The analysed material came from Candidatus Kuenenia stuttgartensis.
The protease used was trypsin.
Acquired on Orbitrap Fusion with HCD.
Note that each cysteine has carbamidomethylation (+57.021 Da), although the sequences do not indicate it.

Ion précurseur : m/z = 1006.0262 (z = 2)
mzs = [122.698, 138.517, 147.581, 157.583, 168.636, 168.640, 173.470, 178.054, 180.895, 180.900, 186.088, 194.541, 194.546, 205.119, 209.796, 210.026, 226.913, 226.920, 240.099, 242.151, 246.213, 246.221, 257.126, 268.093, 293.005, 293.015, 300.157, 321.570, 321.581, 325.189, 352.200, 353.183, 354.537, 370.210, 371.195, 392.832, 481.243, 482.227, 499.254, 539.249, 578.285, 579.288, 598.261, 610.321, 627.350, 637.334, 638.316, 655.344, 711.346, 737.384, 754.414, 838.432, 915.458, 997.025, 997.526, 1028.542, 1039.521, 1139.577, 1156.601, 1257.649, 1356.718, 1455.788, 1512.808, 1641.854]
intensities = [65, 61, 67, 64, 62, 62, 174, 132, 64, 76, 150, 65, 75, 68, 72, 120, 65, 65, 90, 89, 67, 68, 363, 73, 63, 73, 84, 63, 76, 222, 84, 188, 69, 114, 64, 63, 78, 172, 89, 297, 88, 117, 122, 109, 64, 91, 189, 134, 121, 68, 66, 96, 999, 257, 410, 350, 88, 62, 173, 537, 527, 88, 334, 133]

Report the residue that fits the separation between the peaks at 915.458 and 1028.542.
The gap equals 113.084 and corresponds to leucine or isoleucine (L/I), which has a residue mass of 113.084.

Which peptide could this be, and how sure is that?
  QGALEGVVTQLPNRDDISV, probability 99%

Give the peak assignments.
186.088 (b2); 205.119 (y2); 240.099 (b3-NH3); 242.151 (internal-QL); 257.126 (b3); 300.157 (internal-LEG); 325.189 (internal-LPN); 352.200 (b4-H2O); 353.183 (b4-NH3); 370.210 (b4); 371.195 (internal-GALE); 481.243 (b5-H2O); 482.227 (b5-NH3); 499.254 (b5); 539.249 (b6-NH3); 598.261 (internal-PNRDD); 627.350 (a7); 637.334 (b7-H2O); 638.316 (b7-NH3); 655.344 (b7); 711.346 (internal-PNRDDI); 737.384 (b8-NH3); 754.414 (b8); 838.432 (b9-NH3); 915.458 (y8); 997.025 (prec-H2O 2+); 997.526 (prec-NH3 2+); 1028.542 (y9); 1139.577 (y10-NH3); 1156.601 (y10); 1257.649 (y11); 1356.718 (y12); 1455.788 (y13); 1512.808 (y14); 1641.854 (y15)